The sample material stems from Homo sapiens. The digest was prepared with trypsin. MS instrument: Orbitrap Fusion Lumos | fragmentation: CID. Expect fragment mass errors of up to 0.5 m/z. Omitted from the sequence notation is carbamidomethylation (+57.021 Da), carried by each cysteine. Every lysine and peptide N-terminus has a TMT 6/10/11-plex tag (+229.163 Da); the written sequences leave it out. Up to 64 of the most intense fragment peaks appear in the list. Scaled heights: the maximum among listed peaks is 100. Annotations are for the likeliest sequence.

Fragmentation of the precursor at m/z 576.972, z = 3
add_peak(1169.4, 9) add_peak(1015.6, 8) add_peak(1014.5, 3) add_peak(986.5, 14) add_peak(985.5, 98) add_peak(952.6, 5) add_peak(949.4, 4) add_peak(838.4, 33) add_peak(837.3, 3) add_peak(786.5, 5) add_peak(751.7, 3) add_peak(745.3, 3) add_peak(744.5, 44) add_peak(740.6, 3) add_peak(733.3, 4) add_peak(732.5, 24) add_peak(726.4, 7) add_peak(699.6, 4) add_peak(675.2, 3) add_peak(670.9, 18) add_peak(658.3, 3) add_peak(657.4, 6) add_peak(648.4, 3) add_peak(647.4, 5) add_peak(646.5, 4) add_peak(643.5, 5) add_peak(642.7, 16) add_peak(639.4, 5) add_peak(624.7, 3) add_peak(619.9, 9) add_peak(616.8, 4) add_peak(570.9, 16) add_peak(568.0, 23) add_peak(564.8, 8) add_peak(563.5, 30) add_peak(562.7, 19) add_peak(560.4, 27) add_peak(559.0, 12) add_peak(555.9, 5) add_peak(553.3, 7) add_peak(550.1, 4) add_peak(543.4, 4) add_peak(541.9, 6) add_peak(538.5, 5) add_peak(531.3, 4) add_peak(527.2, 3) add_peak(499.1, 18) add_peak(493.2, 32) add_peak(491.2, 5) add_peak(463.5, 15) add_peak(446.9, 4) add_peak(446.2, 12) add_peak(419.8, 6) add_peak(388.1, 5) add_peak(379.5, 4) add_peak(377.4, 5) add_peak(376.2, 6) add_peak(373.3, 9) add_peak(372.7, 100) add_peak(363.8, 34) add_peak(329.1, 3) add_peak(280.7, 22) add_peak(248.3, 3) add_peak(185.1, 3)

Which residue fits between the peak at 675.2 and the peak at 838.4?
The gap equals 163.2 and corresponds to tyrosine (Y), which has a residue mass of 163.1.

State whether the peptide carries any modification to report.
No modifications to list.

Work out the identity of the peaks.
376.2 y1 | 463.5 y2 | 647.4 y4 | 744.5 y5 | 372.7 y5++ | 675.2 b4 | 838.4 b5 | 419.8 b5++ | 985.5 b6 | 493.2 b6++ | 541.9 b7++ | 726.4 y5-H2O | 363.8 y5-H2O++ | 280.7 y3++ or b3++ | 446.2 y6++ or y2-NH3 | 560.4 y3 or b3 | 1169.4 b8 or y8 | 570.9 p-H2O+++ | 648.4 y4 isotope | 745.3 y5 isotope | 986.5 b6 isotope

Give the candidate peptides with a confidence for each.
GICDYFPSPSK
Certainty: very strong, 99%
Close rivals: n/a

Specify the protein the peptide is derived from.
Ankyrin repeat and LEM domain-containing protein 2 (ANKLE2, Q86XL3), residues 252 to 262.

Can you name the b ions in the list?
b4, b5, b6 and b7.

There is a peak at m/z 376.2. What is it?
m/z 376.2 is y1: the last residue (K), charge 1+.